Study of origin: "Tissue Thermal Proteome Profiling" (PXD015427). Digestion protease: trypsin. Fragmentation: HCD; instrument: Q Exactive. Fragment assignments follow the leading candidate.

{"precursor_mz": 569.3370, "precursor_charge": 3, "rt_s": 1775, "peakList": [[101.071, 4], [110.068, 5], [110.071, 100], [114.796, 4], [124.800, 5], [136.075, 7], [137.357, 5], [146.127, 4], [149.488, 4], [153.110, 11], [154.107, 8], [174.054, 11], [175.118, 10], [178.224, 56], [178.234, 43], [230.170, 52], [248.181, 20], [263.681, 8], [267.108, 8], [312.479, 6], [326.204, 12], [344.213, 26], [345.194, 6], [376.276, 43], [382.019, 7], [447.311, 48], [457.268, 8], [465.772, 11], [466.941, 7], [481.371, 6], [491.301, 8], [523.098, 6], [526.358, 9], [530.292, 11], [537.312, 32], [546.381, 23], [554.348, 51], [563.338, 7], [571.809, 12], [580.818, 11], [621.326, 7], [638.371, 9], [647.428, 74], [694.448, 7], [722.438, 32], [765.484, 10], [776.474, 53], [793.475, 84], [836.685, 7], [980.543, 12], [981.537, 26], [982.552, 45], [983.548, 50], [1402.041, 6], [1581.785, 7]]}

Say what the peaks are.
y1 +K[TMT6plex] at 376.28, y2 +A at 447.31, y3 +V at 546.38, y4 +T at 647.43, y5 +E at 776.47, y6^2 +H at 457.27, b1 +[TMT6plex]-N at 344.21, b3 +PL at 554.35, b5 +PA at 722.44, b6 +A at 793.48, b7^2 +H at 465.77, b8^2 +E at 530.29, b9^2 +T at 580.82, b9-18^2 at 571.81, a3 at 526.36, a5 at 694.45, a6 at 765.48, p-18^3 at 563.34, int. HE at 267.11, imm H at 110.07, cleaved tag at 230.17

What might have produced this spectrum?
[TMT6plex]-NPLPAAHETVAK[TMT6plex]
Posterior probability: 0.99

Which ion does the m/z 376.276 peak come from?
The peak at m/z 376.276 comes from y1, that is, the last residue (K), charge 1+.

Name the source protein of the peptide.
Hemopexin (Hpx, P20059), residues 24 to 35.

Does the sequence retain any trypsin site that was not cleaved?
No missed cleavages.